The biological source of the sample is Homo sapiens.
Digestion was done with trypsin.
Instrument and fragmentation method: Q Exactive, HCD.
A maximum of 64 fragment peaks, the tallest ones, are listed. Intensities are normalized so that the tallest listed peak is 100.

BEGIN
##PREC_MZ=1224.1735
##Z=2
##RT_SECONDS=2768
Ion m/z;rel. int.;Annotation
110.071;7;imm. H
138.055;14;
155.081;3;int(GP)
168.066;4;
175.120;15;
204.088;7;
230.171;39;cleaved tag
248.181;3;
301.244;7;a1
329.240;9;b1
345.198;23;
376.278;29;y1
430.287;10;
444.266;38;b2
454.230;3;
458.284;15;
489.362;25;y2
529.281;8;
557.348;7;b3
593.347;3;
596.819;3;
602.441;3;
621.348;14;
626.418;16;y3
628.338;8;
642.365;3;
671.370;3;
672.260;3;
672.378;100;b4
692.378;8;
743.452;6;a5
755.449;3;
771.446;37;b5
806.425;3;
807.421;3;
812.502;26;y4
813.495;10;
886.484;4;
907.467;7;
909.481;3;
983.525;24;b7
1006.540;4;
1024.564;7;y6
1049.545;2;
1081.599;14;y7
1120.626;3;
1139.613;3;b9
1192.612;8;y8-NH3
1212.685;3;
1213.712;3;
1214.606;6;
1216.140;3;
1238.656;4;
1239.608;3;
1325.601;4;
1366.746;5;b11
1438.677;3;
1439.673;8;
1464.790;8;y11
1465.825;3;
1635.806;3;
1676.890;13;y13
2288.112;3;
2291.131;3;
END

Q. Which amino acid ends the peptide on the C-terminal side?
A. K = lysine.

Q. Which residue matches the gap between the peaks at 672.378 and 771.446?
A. The residue matching the gap of 99.068 is valine (V), residue mass 99.068.

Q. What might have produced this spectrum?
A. [TMT6plex]-VDIDVPDVGVQGPDWHLK[TMT6plex]
Confidence: 99%
Other possibilities: -

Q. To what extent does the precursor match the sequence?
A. Calculated m/z 1224.1704 implies an error of +2.5 ppm.